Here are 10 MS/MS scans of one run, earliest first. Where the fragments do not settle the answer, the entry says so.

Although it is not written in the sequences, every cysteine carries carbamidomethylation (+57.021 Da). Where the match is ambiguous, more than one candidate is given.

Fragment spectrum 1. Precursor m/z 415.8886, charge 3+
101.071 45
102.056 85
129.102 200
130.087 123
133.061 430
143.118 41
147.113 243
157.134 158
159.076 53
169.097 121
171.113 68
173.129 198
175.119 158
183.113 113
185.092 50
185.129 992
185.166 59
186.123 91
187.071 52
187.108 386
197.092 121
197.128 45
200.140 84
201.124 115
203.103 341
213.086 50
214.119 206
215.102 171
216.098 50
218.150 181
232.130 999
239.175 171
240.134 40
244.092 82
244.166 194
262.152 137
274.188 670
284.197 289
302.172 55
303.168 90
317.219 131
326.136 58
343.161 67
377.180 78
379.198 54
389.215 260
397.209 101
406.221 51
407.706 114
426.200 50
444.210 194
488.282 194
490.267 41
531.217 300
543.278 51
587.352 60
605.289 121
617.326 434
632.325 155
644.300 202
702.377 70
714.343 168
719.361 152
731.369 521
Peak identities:
m/z 102.056: imm. E
m/z 129.102: y1-H2O+
m/z 130.087: y1-NH3+
m/z 147.113: y1+
m/z 169.097: b2-NH3+
m/z 186.123: b2+
m/z 200.140: y2-H2O+
m/z 201.124: y2-NH3+
m/z 218.150: y2+
m/z 317.219: y3+
m/z 426.200: b4-H2O+
m/z 444.210: b4+
m/z 543.278: b5+
m/z 587.352: y6+
m/z 702.377: y7+
Candidate: KGEEVDGNVVAK with an M+1 precursor - 0.90
Mods: none | Share of listed intensity explained: 16% | Precursor neutral mass: 1244.644 Da (M+1 peak)

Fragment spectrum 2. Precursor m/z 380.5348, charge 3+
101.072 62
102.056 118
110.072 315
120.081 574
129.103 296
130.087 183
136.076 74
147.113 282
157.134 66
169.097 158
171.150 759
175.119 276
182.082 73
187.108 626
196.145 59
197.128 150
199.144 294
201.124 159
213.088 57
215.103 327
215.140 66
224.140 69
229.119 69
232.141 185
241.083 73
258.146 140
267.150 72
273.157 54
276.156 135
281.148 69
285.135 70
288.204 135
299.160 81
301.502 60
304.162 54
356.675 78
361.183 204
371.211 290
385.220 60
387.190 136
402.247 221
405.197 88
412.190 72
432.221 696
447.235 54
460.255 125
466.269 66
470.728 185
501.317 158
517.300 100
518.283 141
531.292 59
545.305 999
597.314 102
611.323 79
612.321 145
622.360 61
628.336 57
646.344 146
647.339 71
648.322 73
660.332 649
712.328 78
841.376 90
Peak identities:
m/z 102.056: imm. E
m/z 110.072: imm. H
m/z 171.150: a2+
m/z 175.119: y1+
m/z 199.144: b2+
m/z 299.160: y5++
m/z 304.162: y2+
m/z 356.675: y6++
m/z 385.220: y3-H2O+
m/z 412.190: y7-H2O++
m/z 460.255: y4+
m/z 470.728: y8++
m/z 597.314: y5+
m/z 712.328: y6+
m/z 841.376: y7+
Candidate: VVVEDHGVER with an M+1 precursor - 0.99
Mods: none | Share of listed intensity explained: 23% | Precursor neutral mass: 1138.583 Da (M+1 peak)

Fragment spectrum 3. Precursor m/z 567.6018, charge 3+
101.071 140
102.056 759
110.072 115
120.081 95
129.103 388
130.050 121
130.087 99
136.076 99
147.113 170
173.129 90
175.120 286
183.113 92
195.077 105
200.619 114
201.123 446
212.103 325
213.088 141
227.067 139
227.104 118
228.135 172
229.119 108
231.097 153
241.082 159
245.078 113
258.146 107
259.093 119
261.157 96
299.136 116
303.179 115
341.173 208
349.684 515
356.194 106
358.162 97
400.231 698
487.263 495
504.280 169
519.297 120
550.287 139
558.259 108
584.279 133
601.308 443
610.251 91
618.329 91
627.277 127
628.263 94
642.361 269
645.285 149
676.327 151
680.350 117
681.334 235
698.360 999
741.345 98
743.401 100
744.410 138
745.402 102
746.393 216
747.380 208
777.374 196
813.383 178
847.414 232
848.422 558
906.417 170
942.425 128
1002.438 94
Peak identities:
m/z 101.071: imm. Q
m/z 102.056: imm. E
m/z 173.129: internal-SI-CO
m/z 175.120: y1+
m/z 183.113: internal-SI-H2O
m/z 200.619: y4++
m/z 201.123: internal-SI
m/z 212.103: internal-PN
m/z 213.088: internal-DP
m/z 227.067: internal-ED-H2O
m/z 228.135: b2+
m/z 245.078: internal-ED
m/z 299.136: internal-PNS
m/z 303.179: y3+
m/z 341.173: y7-NH3++
m/z 349.684: y7++
m/z 356.194: b3+
m/z 358.162: internal-IED
m/z 400.231: y4+
m/z 487.263: y5+
m/z 558.259: b5+
m/z 584.279: y6-NH3+
m/z 601.308: y6+
m/z 627.277: b6-H2O+
m/z 628.263: b6-NH3+
m/z 645.285: b6+
m/z 680.350: y7-H2O+
m/z 681.334: y7-NH3+
m/z 698.360: y7+
m/z 741.345: b7-NH3+
m/z 813.383: y8+
m/z 942.425: y9+
m/z 1002.438: b9+
Candidate: LNQSDSIEDPNSPAGR with an M+1 precursor - 0.99
Mods: none | Share of listed intensity explained: 62% | Precursor neutral mass: 1699.784 Da (M+1 peak)

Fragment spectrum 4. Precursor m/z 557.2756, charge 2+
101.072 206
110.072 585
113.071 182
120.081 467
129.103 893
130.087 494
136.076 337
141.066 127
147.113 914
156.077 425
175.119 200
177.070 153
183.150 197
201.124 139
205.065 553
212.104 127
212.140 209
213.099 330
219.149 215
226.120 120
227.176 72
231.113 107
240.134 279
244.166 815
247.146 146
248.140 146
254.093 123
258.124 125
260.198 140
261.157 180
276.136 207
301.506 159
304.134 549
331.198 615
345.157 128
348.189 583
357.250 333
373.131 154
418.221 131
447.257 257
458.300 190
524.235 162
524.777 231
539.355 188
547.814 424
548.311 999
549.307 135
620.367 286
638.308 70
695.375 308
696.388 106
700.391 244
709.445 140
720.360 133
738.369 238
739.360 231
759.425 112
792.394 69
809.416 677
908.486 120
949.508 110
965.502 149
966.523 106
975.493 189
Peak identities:
m/z 120.081: imm. F
m/z 129.103: y1-H2O+
m/z 130.087: y1-NH3+
m/z 141.066: b2-CH4SO+
m/z 147.113: y1+
m/z 177.070: a2+
m/z 205.065: b2+
m/z 240.134: b3-CH4SO+
m/z 261.157: y2+
m/z 276.136: a3+
m/z 304.134: b3+
m/z 348.189: y3+
m/z 447.257: y4+
m/z 524.777: prec-CH4SO++
m/z 548.311: y5+
m/z 695.375: y6+
m/z 792.394: y7-NH3+
m/z 809.416: y7+
m/z 908.486: y8+
m/z 965.502: y9+
Candidate: M[Oxidation]GVNFTVSNK with an M+1 precursor - 0.99
Mods: oxidation on M1 | Share of listed intensity explained: 46% | Precursor neutral mass: 1112.537 Da (M+1 peak)

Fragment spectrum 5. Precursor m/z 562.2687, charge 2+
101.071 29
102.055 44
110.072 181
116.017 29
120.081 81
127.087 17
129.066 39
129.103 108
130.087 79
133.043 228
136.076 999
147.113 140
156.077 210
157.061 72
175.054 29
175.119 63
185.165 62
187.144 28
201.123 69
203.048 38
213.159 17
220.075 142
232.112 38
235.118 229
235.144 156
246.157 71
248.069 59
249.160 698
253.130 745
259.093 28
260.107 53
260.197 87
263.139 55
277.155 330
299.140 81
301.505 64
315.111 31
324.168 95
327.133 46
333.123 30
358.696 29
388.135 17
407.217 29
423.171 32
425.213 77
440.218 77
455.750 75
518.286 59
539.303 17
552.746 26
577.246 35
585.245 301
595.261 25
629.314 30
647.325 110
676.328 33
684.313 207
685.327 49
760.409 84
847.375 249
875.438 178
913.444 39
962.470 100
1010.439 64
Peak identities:
m/z 110.072: imm. H
m/z 133.043: imm. C(cam)
m/z 136.076: imm. Y
m/z 156.077: y1+
m/z 232.112: internal-VC-CO
m/z 235.118: y2-H2O+
m/z 235.144: internal-YV-CO
m/z 249.160: a2+
m/z 253.130: y2+
m/z 260.107: internal-VC
m/z 263.139: internal-YV
m/z 277.155: b2+
m/z 299.140: internal-YY-CO
m/z 315.111: internal-CTA-H2O
m/z 324.168: y3+
m/z 327.133: internal-YY
m/z 333.123: internal-CTA
m/z 423.171: internal-YVC
m/z 425.213: y4+
m/z 440.218: b3+
m/z 585.245: y5+
m/z 684.313: y6+
m/z 847.375: y7+
m/z 1010.439: y8+
Candidate: LYYVCTAPH - 0.90
Mods: only the fixed ones | Precursor mass error: +5.4 ppm | Share of listed intensity explained: 69% | Precursor neutral mass: 1122.523 Da

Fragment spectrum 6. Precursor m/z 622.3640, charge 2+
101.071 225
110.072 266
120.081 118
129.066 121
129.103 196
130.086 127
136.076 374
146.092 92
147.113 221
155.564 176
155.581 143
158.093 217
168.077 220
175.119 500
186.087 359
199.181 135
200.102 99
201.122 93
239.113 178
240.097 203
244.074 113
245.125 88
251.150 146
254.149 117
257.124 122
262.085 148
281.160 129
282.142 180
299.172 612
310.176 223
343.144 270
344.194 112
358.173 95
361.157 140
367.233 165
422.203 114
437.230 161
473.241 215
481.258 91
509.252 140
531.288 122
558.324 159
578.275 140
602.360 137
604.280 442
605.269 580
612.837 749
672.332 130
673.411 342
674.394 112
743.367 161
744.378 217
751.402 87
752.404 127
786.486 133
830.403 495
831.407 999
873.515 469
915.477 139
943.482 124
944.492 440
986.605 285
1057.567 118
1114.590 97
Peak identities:
m/z 101.071: a1+
m/z 158.093: y1-NH3+
m/z 175.119: y1+
m/z 239.113: b2-H2O+
m/z 240.097: b2-NH3+
m/z 257.124: b2+
m/z 602.360: y5+
m/z 673.411: y6+
m/z 786.486: y7+
m/z 873.515: y8+
m/z 986.605: y9+
Candidate: QQISLATQVVR with an M+1 precursor - 0.99
Mods: none | Share of listed intensity explained: 20% | Precursor neutral mass: 1242.713 Da (M+1 peak)

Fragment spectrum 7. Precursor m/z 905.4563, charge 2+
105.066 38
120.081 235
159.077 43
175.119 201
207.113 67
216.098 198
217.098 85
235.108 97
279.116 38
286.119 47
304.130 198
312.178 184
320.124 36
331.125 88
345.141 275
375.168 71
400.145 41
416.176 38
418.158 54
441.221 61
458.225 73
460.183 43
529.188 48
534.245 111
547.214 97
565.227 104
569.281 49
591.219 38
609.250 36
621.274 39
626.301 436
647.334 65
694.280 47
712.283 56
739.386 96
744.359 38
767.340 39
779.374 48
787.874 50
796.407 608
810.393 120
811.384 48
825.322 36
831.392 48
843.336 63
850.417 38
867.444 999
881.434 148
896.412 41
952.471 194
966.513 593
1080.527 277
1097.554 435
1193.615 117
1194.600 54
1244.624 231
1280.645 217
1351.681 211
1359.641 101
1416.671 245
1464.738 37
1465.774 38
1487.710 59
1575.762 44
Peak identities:
m/z 175.119: y1+
m/z 216.098: b2+
m/z 345.141: b3+
m/z 458.225: b4+
m/z 534.245: y4+
m/z 647.334: y5+
m/z 810.393: y6+
m/z 881.434: y7+
m/z 952.471: y8+
m/z 1080.527: y9+
m/z 1193.615: y10+
m/z 1280.645: y11+
m/z 1351.681: y12+
Candidate: SQEIASLQAAYICAQR with an M+1 precursor - 0.99
Mods: only the fixed ones | Share of listed intensity explained: 26% | Precursor neutral mass: 1808.898 Da (M+1 peak)

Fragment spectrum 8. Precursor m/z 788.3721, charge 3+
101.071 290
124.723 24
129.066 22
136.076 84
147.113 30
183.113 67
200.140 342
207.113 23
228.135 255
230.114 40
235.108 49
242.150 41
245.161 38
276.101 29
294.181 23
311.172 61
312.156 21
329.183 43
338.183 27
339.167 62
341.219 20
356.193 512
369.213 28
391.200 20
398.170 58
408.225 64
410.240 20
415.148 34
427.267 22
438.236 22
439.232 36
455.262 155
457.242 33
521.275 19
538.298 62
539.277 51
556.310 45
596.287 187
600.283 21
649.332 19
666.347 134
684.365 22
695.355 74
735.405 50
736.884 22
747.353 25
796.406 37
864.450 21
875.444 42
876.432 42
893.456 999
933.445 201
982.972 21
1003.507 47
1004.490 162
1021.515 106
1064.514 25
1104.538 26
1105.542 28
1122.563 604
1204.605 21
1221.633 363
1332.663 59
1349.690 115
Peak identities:
m/z 136.076: imm. Y
m/z 207.113: a2+
m/z 228.135: y4-NH3++
m/z 235.108: b2+
m/z 398.170: b3+
m/z 455.262: y4-NH3+
m/z 556.310: y5-NH3+
m/z 596.287: y11++
m/z 747.353: b7-H2O+
m/z 864.450: y8+
m/z 933.445: y17++
m/z 982.972: y18++
m/z 1064.514: y19++
Candidate: YAYVPGNSYRPDDGSFTLPSR with an M+1 precursor - 0.55
Precursor neutral mass: 2362.094 Da (M+1 peak)

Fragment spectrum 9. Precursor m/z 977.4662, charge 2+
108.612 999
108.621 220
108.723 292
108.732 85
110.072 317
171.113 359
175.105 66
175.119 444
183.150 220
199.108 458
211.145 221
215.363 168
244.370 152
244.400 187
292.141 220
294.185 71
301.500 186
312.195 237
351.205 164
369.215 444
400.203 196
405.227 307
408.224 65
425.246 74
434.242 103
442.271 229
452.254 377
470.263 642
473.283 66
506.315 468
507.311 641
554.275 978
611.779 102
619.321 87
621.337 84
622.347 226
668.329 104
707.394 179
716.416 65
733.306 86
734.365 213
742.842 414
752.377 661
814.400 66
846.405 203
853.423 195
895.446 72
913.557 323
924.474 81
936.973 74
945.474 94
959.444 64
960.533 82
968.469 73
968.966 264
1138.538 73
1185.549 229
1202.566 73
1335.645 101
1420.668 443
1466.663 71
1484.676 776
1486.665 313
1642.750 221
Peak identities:
m/z 110.072: imm. H
m/z 171.113: a2+
m/z 183.150: internal-PI-CO
m/z 199.108: b2+
m/z 211.145: internal-PI
m/z 292.141: internal-PGH
m/z 294.185: b3-H2O+
m/z 312.195: b3+
m/z 351.205: b4-H2O+
m/z 369.215: b4+
m/z 400.203: y3+
m/z 405.227: internal-PGHI
m/z 442.271: a5+
m/z 452.254: b5-H2O+
m/z 470.263: b5+
m/z 554.275: y5+
m/z 734.365: y7-H2O+
m/z 742.842: y14++
m/z 752.377: y7+
m/z 846.405: b17++
m/z 853.423: y8+
m/z 924.474: y9+
m/z 945.474: prec-CH4SO++
m/z 968.469: prec-H2O++
m/z 968.966: prec-NH3++
m/z 1185.549: y11+
m/z 1202.566: b12+
m/z 1466.663: y14-H2O+
m/z 1484.676: y14+
m/z 1642.750: y16+
Candidate: TPIGTPAMNM[Oxidation]ATPTPGHIM - 0.50; else TPLGTPAMNM[Oxidation]ATPTPGHLM - 0.50
Precursor neutral mass: 1952.918 Da

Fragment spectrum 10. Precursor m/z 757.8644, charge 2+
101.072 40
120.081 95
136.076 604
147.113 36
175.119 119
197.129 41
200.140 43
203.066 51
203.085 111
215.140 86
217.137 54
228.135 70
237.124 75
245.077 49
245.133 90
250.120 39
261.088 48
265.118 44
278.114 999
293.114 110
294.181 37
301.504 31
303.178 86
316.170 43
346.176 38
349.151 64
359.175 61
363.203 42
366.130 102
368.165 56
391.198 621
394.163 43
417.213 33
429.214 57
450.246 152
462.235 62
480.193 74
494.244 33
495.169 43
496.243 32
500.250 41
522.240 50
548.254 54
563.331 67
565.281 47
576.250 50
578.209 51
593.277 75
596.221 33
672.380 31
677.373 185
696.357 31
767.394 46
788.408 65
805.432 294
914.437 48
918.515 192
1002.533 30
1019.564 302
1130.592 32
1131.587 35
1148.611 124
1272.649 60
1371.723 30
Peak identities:
m/z 101.072: imm. Q
m/z 120.081: imm. F
m/z 136.076: imm. Y
m/z 175.119: y1+
m/z 197.129: internal-TL-H2O
m/z 200.140: internal-NL-CO
m/z 203.066: b2+
m/z 215.140: internal-TL
m/z 228.135: internal-NL
m/z 265.118: internal-YE-CO
m/z 293.114: internal-YE
m/z 303.178: y2+
m/z 366.130: b3+
m/z 394.163: internal-YET
m/z 450.246: y3+
m/z 495.169: b4+
m/z 563.331: y4+
m/z 578.209: b5-H2O+
m/z 596.221: b5+
m/z 677.373: y5+
m/z 788.408: y6-NH3+
m/z 805.432: y6+
m/z 918.515: y7+
m/z 1002.533: y8-NH3+
m/z 1019.564: y8+
m/z 1130.592: y9-H2O+
m/z 1131.587: y9-NH3+
m/z 1148.611: y9+
Candidate: SDYETLQNLFQR with an M+1 precursor - 0.90
Mods: none | Share of listed intensity explained: 48% | Precursor neutral mass: 1513.714 Da (M+1 peak)

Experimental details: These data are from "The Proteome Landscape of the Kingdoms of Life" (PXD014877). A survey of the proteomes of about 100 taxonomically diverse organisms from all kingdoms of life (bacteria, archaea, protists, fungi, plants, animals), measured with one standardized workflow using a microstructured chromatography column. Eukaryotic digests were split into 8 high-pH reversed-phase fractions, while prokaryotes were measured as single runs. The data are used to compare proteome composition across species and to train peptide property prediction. Sample details: organism: Gallus gallus; fraction: high-pH fraction 7. The enzyme used for digestion was trypsin. The instrument in this experiment was Q Exactive; ions were fragmented by HCD.